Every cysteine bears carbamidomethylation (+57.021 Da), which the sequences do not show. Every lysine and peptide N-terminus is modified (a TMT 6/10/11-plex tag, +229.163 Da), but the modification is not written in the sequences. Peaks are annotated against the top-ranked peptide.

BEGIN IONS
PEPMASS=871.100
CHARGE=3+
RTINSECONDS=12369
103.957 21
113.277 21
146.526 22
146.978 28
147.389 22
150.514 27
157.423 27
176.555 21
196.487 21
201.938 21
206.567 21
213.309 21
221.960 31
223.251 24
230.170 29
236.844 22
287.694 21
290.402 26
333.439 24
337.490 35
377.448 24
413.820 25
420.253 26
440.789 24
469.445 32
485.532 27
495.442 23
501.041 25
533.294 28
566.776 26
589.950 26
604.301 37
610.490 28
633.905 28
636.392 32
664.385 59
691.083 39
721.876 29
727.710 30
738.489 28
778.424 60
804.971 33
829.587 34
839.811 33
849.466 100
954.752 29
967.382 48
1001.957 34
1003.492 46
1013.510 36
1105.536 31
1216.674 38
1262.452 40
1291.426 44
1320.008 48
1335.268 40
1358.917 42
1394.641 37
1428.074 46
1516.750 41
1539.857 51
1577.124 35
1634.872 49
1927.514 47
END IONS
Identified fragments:
- cleaved tag, 230.170
- b3-H2O, 533.294
- y5, 604.301
- a4, 636.392
- b4, 664.385
- b5, 778.424
- b6, 849.466
- y8, 1003.492
- b11, 1394.641
Peptide: FSSINALSDDDLTNVWENVSR
How sure: 90%
Alternative assignments: none in contention
Molecular formula: C110[13C]4H176N29[15N]O40; Theoretical neutral mass: 2610.2765 Da; Intensity explained: 20%; Bond coverage: 6 of 20; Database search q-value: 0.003; Protein's organism: Mytilus galloprovincialis; Residues the ladder does not order: F1-I4, L7-D11, L12-T13, N14-W16, E17-R21

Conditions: Derived from Mytilus galloprovincialis. Recorded for this sample: run type: fraction series; material: gills; mixed conditions: control, solvent control (acetone) and TDCPP 10 µg/L at 7 and 28 days; extract: high pH reversed-phase peptide fraction; fraction: fraction 5. Proteins were digested with trypsin. MS instrument: LTQ Orbitrap Elite.